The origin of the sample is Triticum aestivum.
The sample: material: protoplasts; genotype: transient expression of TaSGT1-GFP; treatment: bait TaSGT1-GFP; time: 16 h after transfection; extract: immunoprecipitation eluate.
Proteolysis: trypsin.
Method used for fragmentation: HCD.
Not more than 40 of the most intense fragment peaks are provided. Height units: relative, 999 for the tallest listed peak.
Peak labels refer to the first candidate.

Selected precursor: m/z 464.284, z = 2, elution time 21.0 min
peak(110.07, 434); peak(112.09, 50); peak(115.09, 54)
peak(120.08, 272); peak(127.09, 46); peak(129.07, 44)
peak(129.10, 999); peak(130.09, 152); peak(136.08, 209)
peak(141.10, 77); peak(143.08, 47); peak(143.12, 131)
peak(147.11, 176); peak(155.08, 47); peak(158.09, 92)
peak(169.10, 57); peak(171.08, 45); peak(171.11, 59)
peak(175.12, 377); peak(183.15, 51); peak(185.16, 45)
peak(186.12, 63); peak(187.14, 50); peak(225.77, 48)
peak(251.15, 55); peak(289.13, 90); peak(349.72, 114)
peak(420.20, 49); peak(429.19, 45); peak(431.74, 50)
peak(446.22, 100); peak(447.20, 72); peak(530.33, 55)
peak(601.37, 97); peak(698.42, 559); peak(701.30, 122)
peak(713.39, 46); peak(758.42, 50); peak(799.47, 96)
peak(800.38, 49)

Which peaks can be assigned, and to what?
175.12 y1 +R; 530.33 y4 +ELL; 601.37 y5 +A; 698.42 y6 +P; 349.72 y6^2; 799.47 y7 +T; 158.09 y1-17; 112.09 R-17 immonium

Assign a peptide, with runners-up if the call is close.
{"KTPAELLR": "99%"}

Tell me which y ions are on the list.
y1, y4, y5, y6 and y7.

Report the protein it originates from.
Charged multivesicular body protein 2a (LOC123096805, W5ECT5), residues 9 to 16.